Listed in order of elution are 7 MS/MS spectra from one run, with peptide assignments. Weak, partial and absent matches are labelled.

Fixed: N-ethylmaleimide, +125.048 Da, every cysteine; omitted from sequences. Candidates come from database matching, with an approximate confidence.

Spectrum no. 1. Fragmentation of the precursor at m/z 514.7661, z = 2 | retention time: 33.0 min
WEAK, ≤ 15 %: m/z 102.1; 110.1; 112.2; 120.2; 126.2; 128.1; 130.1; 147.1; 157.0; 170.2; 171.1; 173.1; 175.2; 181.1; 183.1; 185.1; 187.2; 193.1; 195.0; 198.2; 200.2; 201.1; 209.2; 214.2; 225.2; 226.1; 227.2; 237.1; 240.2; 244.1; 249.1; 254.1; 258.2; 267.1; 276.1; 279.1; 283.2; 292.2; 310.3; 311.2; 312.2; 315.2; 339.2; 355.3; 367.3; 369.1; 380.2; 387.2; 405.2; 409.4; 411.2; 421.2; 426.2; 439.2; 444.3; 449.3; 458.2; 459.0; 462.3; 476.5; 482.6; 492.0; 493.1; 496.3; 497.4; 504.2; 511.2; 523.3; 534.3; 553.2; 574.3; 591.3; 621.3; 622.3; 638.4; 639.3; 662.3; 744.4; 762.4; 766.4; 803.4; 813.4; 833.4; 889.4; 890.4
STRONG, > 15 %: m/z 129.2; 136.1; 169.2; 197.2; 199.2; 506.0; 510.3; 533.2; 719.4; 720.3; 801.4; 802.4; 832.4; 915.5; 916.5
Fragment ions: 147.1 y(1) +K, 276.1 y(2) +E, 405.2 y(3) +E, 533.2 y(5) +GA, 267.1 y(5)++, 662.3 y(6) +E, 719.4 y(7) +G, 832.4 y(8) +L, 889.4 y(9) +G, 197.2 b(2) +[Delta:H(2)C(2)]-LG, 310.3 b(3) +L, 367.3 b(4) +G, 496.3 b(5) +E, 553.2 b(6) +G, 129.2 y(1)-H2O, 387.2 y(3)-H2O, 292.2 b(3)-H2O, 112.2 a(1), 169.2 a(2), 339.2 a(4), 258.2 y(2)-H2O or y(5)-H2O++, 506.0 p-H2O++, 534.3 y(5) isotope, 720.3 y(7) isotope, 833.4 y(8) isotope
Proposed sequence: [Delta:H(2)C(2)]-LGLGEGAEEK 80%

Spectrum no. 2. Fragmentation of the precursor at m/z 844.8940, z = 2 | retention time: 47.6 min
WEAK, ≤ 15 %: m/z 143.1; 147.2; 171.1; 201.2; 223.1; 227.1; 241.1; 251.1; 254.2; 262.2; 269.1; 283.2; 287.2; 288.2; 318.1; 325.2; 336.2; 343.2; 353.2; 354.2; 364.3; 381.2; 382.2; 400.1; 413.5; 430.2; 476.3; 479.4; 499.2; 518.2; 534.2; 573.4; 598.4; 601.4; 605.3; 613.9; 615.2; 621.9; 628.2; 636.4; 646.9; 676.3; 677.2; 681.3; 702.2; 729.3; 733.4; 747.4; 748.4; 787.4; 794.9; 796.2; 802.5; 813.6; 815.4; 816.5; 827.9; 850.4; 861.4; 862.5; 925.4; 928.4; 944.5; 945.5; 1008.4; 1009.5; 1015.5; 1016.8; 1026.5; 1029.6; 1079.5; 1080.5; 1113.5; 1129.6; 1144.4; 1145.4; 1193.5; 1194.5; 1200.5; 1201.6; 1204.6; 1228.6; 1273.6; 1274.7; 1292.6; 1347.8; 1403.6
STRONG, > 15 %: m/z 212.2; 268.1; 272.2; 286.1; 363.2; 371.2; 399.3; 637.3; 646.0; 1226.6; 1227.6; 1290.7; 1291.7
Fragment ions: 147.2 y(1) +K, 262.2 y(2) +D, 363.2 y(3) +T, 476.3 y(4) +I, 605.3 y(5) +E, 676.3 y(6) +A, 747.4 y(7) +A, 861.4 y(8) +N, 1008.4 y(9) +M[Oxidation], 1079.5 y(10) +A, 1193.5 y(11) +N, 1290.7 y(12) +P, 646.0 y(12)++, 171.1 b(1) +[Acetyl]-Q, 286.1 b(2) +D, 399.3 b(3) +L, 681.3 b(6) +PNA, 1273.6 y(12)-NH3, 268.1 b(2)-H2O, 381.2 b(3)-H2O, 479.4 b(4)-NH3, 925.4 b(8)-NH3, 143.1 a(1), 371.2 a(3), 364.3 y(3) isotope, 400.1 b(3) isotope, 677.2 y(6) isotope, 748.4 y(7) isotope, 862.5 y(8) isotope, 1080.5 y(10) isotope, 1194.5 y(11) isotope, 1291.7 y(12) isotope
Proposed sequence: [Acetyl]-QDLPNAM[Oxidation]NAAEITDK 70%

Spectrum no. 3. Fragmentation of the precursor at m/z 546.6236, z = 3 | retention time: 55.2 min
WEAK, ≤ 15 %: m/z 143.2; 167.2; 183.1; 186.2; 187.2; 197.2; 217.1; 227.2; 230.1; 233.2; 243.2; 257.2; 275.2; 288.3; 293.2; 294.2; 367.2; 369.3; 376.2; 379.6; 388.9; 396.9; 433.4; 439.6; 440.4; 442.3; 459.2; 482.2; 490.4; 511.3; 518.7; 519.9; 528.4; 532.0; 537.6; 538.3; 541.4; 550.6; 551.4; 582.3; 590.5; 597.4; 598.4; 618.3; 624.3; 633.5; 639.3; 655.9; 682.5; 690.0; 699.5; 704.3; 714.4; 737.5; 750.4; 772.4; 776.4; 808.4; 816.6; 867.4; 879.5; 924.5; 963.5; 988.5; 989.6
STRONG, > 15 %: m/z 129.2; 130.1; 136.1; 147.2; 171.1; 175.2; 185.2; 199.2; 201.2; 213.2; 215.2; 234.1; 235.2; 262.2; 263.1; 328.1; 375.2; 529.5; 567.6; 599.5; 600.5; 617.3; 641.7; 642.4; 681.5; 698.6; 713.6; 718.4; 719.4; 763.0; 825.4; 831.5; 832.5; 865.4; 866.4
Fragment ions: 147.2 y(1) +K, 275.2 y(2) +K, 459.2 y(4) +AL, 816.6 y(7) +DIE, 963.5 y(8) +M[Oxidation], 482.2 y(8)++, 599.5 y(10)++ +PH, 655.9 y(11)++ +I, 713.6 y(12)++ +D, 763.0 y(13)++ +V, 213.2 b(2) +[Acetyl]-AV, 328.1 b(3) +D, 257.2 y(2)-H2O, 704.3 y(12)-H2O++, 185.2 a(2), 590.5 b(10)++ or y(10)-H2O++
Proposed sequence: [Acetyl]-AVDIPHM[Oxidation]DIEALKK 85%
Backbone bonds with an ion: 9 of 13

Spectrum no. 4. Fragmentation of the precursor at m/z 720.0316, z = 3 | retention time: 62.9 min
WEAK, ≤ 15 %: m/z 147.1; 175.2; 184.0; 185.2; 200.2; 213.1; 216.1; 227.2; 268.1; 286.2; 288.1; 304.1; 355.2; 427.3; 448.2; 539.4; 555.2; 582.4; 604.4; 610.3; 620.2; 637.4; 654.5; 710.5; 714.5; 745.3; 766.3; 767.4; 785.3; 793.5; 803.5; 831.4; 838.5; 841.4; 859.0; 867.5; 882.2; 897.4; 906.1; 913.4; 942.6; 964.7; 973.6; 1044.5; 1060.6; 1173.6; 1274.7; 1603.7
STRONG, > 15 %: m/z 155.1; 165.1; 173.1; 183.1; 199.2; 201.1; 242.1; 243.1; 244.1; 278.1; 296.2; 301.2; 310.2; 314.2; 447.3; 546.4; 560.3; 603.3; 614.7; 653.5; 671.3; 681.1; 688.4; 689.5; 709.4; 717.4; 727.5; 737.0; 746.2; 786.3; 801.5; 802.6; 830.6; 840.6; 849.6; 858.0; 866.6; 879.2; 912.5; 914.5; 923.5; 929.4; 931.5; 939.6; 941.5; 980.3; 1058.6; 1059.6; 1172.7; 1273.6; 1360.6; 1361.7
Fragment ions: 147.1 y(1) +K, 310.2 y(2) +Y, 447.3 y(3) +H, 560.3 y(4) +I, 688.4 y(5) +Q, 801.5 y(6) +L, 929.4 y(7) +Q, 1058.6 y(8) +E, 1172.7 y(9) +N, 1273.6 y(10) +T, 637.4 y(10)++, 1360.6 y(11) +S, 681.1 y(11)++, 802.6 y(13)++ +NE, 866.6 y(14)++ +Q, 201.1 b(2) +[Acetyl]-AS, 314.2 b(3) +L, 427.3 b(4) +L, 912.5 y(7)-NH3, 183.1 b(2)-H2O, 296.2 b(3)-H2O, 173.1 a(2), 286.2 a(3), 448.2 y(3) isotope, 689.5 y(5) isotope, 913.4 y(7)-NH3 isotope, 1173.6 y(9) isotope, 1274.7 y(10) isotope, 1361.7 y(11) isotope
Proposed sequence: [Acetyl]-ASLLQNESTNEQLQIHYK 85%
Backbone bonds with an ion: 15 of 17

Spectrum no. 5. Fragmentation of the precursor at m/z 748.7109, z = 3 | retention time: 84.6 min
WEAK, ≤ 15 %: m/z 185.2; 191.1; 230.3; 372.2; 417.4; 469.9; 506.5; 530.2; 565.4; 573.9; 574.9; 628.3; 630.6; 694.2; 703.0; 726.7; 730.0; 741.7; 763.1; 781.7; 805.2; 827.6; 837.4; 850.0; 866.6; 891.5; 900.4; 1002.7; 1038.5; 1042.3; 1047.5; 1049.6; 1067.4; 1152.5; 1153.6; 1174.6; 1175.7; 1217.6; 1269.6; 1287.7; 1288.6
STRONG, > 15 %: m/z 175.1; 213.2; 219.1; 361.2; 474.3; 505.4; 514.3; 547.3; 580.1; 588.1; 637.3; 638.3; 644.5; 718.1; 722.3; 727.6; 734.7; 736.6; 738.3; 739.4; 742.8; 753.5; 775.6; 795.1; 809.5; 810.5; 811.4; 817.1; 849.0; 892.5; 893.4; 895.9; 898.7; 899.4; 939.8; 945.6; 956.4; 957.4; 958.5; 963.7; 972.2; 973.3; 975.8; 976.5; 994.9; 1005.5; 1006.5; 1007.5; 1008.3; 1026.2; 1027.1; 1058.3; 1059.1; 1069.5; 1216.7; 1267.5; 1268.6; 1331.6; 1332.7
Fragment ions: 175.1 y(1) +R, 361.2 y(3) +AD, 474.3 y(4) +L, 637.3 y(5) +Y, 738.3 y(6) +T, 809.5 y(7) +A, 956.4 y(8) +M[Oxidation], 1069.5 y(9) +I, 1216.7 y(10) +F, 1331.6 y(11) +D, 734.7 y(12)++ +H, 849.0 y(14)++ +VE, 898.7 y(15)++ +V, 972.2 y(16)++ +F, 1007.5 y(17)++ +A, 1058.3 y(18)++ +T, 547.3 b(5), 514.3 b(9)++, 1174.6 b(10) +F, 588.1 b(10)++, 1287.7 b(11) +I, 644.5 b(11)++, 718.1 b(12)++ +M[Oxidation], 753.5 b(13)++ +A, 530.2 b(5)-NH3, 505.4 b(9)-H2O++, 1026.2 b(18)-H2O++, 628.3 b(6)-H2O or b(16)+++, 638.3 y(5) isotope, 739.4 y(6) isotope, 810.5 y(7) isotope, 957.4 y(8) isotope, 1217.6 y(10) isotope
Proposed sequence: KTAFVVEHDFIM[Oxidation]ATYLADR via the M+1 peak 99%
Backbone bonds with an ion: 16 of 18

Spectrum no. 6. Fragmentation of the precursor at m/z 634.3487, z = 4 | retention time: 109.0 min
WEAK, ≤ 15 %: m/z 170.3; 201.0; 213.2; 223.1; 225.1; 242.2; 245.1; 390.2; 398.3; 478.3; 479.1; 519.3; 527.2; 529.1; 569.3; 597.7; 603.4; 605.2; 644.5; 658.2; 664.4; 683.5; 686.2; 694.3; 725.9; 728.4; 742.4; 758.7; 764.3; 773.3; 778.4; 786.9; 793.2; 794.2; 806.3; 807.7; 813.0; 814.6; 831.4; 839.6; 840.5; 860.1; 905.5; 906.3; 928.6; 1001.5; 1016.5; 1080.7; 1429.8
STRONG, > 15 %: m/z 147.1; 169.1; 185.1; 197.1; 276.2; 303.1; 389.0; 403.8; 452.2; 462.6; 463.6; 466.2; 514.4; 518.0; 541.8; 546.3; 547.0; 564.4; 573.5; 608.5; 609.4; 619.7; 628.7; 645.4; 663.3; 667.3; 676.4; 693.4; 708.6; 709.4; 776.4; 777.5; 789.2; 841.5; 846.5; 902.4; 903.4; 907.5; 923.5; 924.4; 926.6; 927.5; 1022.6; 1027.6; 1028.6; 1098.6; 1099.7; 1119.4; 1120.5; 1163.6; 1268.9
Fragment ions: 147.1 y(1) +K, 926.6 y(8), 1027.6 y(9) +T, 514.4 y(9)++, 1098.6 y(10) +A, 708.6 y(13)++ +FGI, 663.3 b(5), 776.4 b(6) +I, 389.0 b(6)++, 923.5 b(7) +M[Oxidation], 462.6 b(7)++, 1119.4 b(9) +PV, 242.2 y(2)-H2O, 546.3 b(4)-H2O, 905.5 b(7)-H2O, 777.5 b(6) isotope, 924.4 b(7) isotope, 927.5 y(8) isotope, 1120.5 b(9) isotope
Proposed sequence: [Acetyl]-KYETVIM[Oxidation]PVFGIATPFHIATIK 65%

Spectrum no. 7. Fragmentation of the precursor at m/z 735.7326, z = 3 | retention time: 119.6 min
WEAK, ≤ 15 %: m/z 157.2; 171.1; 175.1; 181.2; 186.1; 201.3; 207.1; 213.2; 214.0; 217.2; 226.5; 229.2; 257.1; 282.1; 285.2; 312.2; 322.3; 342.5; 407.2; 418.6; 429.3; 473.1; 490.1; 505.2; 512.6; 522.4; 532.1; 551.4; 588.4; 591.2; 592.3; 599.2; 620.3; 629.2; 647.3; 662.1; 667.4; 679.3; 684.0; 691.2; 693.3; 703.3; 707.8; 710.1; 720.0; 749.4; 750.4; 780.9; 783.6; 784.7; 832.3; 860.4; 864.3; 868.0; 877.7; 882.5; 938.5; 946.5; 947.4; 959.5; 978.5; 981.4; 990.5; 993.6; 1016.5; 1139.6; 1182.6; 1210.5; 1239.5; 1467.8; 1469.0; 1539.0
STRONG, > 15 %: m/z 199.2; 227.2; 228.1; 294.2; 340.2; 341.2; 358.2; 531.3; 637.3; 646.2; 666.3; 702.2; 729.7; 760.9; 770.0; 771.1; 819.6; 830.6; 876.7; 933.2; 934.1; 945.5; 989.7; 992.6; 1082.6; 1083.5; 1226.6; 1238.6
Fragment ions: 175.1 y(1) +R, 531.3 y(4) +LQD, 646.2 y(5) +D, 832.3 y(6) +W, 945.5 y(7) +L, 1082.6 y(8) +H, 591.2 y(9)++ +V, 1238.6 y(10) +G, 620.3 y(10)++, 1467.8 y(12) +TQ, 770.0 y(13)++ +A, 819.6 y(14)++ +V, 876.7 y(15)++ +N, 933.2 y(16)++ +L, 989.7 y(17)++ +L, 157.2 b(1) or y(1)-H2O, 684.0 y(11)++ or y(18)+++, 946.5 y(7) isotope, 1083.5 y(8) isotope, 1239.5 y(10) isotope, 1469.0 y(12) isotope
Proposed sequence: [Carbamyl]-LALLNVATQGVHLWDLQDR 75%

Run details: The study's record names Homo sapiens and Mus musculus. The study asks whether disrupting selenocysteine metabolism upstream of GPX4 drives oxidative cell death, measuring protein S-cysteinylation. PSTK-knockout human HT-1080 cells and Txnrd1-knockout mouse Pfa1 cells were treated with or without buthionine sulfoximine to deplete glutathione, in the presence of liproxstatin-1, and cysteinylated, NEM-capped and unmodified cysteines were quantified in the same run. In situ TCA precipitation, lysis with NEM thiol blocking, acetone re-precipitation, in-gel trypsin digestion; C18 nanoLC 130-min gradient, Orbitrap Fusion Lumos with FAIMS (-40/-55/-70 V), DDA with HCD and ion-trap MS2. Sample conditions: extract: in-gel tryptic digest. Proteins were subjected to digestion with trypsin. Recorded with HCD fragmentation (instrument: Orbitrap Fusion Lumos). MS2 resolution: low (0.5 m/z tolerance).